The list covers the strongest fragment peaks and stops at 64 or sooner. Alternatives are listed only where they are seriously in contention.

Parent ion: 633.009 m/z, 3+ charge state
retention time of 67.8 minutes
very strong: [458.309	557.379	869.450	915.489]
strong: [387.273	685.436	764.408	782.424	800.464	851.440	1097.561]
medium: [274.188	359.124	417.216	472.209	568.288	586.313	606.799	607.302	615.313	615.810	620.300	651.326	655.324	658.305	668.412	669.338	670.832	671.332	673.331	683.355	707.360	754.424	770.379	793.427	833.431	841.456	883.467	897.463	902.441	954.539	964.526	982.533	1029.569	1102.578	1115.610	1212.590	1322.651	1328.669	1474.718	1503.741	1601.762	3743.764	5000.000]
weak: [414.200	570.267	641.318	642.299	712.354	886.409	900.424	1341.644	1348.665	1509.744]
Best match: VPHFSTLSLDDQVALVR
Chance of being right: 0.99
Alternatives: none found
Explained intensity: 76%; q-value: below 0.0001; Measured neutral mass: 1896.005 Da; Residues whose order the peaks leave open: V1-S5, V16-R17
Assignments: 274.188 y2, 387.273 y3, 414.200 internal DQVA, 458.309 y4, 557.379 y5, 568.288 b5, 570.267 internal PHFST, 606.799 b11^2+, 651.326 b6-H2O, 668.412 y6-NH3, 669.338 b6, 670.832 b12^2+, 671.332 b12^2+ M+1, 683.355 internal PHFSTL, 685.436 y6, 754.424 a7, 764.408 b7-H2O, 782.424 b7, 800.464 y7, 841.456 a8, 851.440 b8-H2O, 869.450 b8, 915.489 y8, 954.539 a9, 964.526 b9-H2O, 982.533 b9, 1097.561 b10, 1115.610 y10, 1212.590 b11, 1322.651 b12-H2O

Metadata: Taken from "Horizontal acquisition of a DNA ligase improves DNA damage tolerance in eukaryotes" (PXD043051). Species: Adineta vaga. Protease: trypsin. What were the spectra measured on? timsTOF Pro.